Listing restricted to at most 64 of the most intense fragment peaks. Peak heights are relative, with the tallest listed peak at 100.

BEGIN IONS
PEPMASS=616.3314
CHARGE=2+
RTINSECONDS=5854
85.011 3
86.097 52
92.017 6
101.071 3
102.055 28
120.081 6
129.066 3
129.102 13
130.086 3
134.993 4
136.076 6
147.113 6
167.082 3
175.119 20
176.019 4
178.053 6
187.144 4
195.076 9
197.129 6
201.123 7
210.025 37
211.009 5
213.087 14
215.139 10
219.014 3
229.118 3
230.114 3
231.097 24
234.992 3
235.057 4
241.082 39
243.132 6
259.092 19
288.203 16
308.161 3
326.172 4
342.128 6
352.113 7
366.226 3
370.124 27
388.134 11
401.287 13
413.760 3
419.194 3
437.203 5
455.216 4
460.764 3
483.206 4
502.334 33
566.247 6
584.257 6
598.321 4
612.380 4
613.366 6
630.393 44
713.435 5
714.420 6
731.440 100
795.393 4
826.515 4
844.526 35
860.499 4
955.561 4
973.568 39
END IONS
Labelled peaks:
  175.119 y1
  288.203 y2
  401.287 y3
  502.334 y4
  630.393 y5
  731.440 y6
  366.226 y6(2+)
  844.526 y7
  973.568 y8
  259.092 b2
  388.134 b3
  612.380 y5-H2O
  613.366 y5-NH3
  713.435 y6-H2O
  714.420 y6-NH3
  826.515 y7-H2O
  413.760 y7-H2O(2+)
  955.561 y8-H2O
  241.082 b2-H2O
  370.124 b3-H2O
  483.206 b4-H2O
  584.257 b5-H2O
  102.055 a1
  231.097 a2
  187.144 internal LT-CO
  197.129 internal LT-H2O
  215.139 internal LT
  230.114 internal TQ
  243.132 internal EL
  86.097 immonium L/I
  101.071 immonium Q
First choice: EEELTQTLLR [99%]
Molecular formula: C52H90N14O20 | Precursor mass error: +2.2 ppm | Explained intensity: 74% | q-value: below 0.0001 | Observed mass: 1230.648 Da | Order not fixed by the main ion series: none

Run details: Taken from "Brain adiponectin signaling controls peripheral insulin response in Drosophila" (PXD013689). Material from Drosophila melanogaster was analysed. Co-immunoprecipitation mass spectrometry was used to find endogenous interactors of the Drosophila adiponectin receptor (AdipoR). Myc-tagged AdipoR was pulled down with anti-Myc beads from larvae that express it ubiquitously. Wild-type larvae and larvae expressing an unrelated Myc-tagged seven-pass membrane protein (Smo-myc) served as negative controls, and co-expression with human adiponectin served as a positive control, each in triplicate. Recorded for this sample: material: whole larvae lysate; extract: anti-Myc immunoprecipitation. The digesting enzyme was trypsin. Note that the instrument was Q Exactive.